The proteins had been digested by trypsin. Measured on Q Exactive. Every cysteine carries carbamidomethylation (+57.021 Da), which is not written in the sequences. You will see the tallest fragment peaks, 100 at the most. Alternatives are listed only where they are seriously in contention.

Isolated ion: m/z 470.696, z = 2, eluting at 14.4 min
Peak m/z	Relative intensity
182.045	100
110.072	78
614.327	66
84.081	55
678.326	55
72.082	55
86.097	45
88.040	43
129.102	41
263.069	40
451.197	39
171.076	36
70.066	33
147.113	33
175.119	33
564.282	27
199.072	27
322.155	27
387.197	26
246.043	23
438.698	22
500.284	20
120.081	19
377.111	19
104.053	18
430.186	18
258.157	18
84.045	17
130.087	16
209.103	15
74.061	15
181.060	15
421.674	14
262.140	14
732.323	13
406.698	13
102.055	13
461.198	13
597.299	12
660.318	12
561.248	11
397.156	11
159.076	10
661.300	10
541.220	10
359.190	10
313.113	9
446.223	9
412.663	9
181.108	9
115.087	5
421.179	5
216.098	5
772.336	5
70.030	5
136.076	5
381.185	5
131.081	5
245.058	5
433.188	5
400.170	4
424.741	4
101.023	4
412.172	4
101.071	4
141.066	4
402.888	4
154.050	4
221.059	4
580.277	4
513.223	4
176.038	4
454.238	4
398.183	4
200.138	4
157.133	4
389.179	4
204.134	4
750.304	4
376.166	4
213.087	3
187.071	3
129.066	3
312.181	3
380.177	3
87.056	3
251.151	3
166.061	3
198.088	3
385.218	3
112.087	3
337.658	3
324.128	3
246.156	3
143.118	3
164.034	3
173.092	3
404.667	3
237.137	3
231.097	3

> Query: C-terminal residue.
The residue is arginine (R).

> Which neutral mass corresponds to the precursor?
The neutral mass is 939.377 Da, from (m/z − 1.00728) × 2.

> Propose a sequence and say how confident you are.
1. DM[Oxidation]NLEM[Oxidation]R - high

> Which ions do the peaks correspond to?
84.045 imm. E-H2O, 86.097 imm. L/I, 87.056 imm. N, 88.040 a1, 102.055 imm. E, 104.053 imm. M, 112.087 imm. R-NH3, 175.119 y1, 199.072 b2-CH4SO, 245.058 b2-H2O, 258.157 y2-CH4SO, 263.069 b2, 313.113 b3-CH4SO, 322.155 y2, 377.111 b3, 387.197 y3-CH4SO, 404.667 y6-NH3(2+), 433.188 y3-H2O, 438.698 prec-CH4SO(2+), 451.197 y3, 500.284 y4-CH4SO, 564.282 y4, 614.327 y5-CH4SO, 660.318 y5-H2O, 661.300 y5-NH3, 678.326 y5